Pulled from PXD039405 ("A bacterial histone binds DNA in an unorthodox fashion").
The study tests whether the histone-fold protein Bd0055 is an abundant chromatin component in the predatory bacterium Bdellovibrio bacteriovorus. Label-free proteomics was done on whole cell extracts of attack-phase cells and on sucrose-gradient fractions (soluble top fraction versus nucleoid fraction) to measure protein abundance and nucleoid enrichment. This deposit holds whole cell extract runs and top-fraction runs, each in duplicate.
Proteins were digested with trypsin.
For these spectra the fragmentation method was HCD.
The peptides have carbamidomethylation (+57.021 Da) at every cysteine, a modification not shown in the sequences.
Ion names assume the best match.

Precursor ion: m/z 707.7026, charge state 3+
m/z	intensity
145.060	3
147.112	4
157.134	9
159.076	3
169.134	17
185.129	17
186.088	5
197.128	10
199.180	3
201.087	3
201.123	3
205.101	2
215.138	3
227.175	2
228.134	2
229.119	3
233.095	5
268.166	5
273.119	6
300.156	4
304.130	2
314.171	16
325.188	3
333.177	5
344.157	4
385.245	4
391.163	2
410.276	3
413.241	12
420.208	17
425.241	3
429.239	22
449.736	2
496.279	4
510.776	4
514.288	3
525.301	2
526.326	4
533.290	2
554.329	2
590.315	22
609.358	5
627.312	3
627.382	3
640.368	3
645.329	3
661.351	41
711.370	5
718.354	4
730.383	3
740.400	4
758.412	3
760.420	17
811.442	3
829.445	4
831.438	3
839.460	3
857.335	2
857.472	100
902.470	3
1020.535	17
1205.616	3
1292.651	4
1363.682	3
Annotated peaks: 147.112 = y1; 333.177 = y3; 420.208 = y4; 533.290 = y5; 590.315 = y6; 661.351 = y7; 760.420 = y8; 857.472 = y9; 429.239 = y9^2; 1020.535 = y10; 510.776 = y10^2; 1205.616 = y12; 1292.651 = y13; 1363.682 = y14; 185.129 = b2; 314.171 = b3; 413.241 = b4; 526.326 = b5; 758.412 = b7; 829.445 = b8; 839.460 = y9-H2O; 609.358 = b6-H2O; 740.400 = b7-H2O; 811.442 = b8-H2O; 157.134 = a2; 385.245 = a4; 145.060 = internal SG; 159.076 = internal AS; 169.134 = internal PV-CO; 186.088 = internal GQ; 197.128 = internal PV; 201.087 = internal AE; 201.123 = internal LS; 205.101 = internal TM-CO; 215.138 = internal LT; 228.134 = internal VAG; 229.119 = internal EV; 233.095 = internal TM; 268.166 = internal PVA; 273.119 = internal SGQ; 300.156 = internal AEV; 304.130 = internal TMA; 325.188 = internal PVAG; 344.157 = internal ASGQ; 391.163 = internal TMAS; 525.301 = internal PVAGLS
Peptide call: LAEVLTMASGQYPVAGLSGEK
Posterior probability: 99%
Other contenders: -
Theoretical neutral mass: 2120.0824 Da | Precursor mass error: +1.7 ppm | Intensity explained: 89% | Cleavages seen: 16 of 20 | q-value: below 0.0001 | Order taken from the database: L1-A2, T6-M7, G10-Q11, G19-E20